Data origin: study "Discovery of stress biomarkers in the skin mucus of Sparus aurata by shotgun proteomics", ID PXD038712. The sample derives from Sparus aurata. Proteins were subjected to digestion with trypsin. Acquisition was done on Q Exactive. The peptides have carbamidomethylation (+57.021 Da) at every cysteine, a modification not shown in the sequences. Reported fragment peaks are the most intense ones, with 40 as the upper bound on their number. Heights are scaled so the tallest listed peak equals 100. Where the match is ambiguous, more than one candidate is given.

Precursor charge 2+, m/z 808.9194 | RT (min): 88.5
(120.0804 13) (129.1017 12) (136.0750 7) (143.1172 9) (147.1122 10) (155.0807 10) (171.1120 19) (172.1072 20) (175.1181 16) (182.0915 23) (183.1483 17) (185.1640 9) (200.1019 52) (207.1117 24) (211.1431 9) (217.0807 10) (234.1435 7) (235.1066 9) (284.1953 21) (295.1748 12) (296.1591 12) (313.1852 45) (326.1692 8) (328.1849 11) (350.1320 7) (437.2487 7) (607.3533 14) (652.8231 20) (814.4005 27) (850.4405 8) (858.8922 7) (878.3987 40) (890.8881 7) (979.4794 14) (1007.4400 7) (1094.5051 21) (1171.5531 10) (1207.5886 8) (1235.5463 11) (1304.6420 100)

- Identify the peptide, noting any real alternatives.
  - QAIPLDENEGIYVR | secure

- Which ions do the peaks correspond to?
  136.0750 [immonium Y]; 143.1172 [int(GI-CO)]; 171.1120 [int(GI)]; 172.1072 [a2]; 175.1181 [y1]; 182.0915 [b2-H2O]; 183.1483 [int(IP-CO)]; 200.1019 [b2]; 211.1431 [int(IP)]; 295.1748 [b3-H2O]; 296.1591 [b3-NH3]; 313.1852 [b3]; 326.1692 [int(PLD)]; 437.2487 [y3]; 607.3533 [y5]; 652.8231 [y11++]; 850.4405 [y7]; 979.4794 [y8]; 1094.5051 [y9]; 1207.5886 [y10]; 1304.6420 [y11]

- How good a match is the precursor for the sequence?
  Expected m/z 808.9176; deviation +2.3 ppm.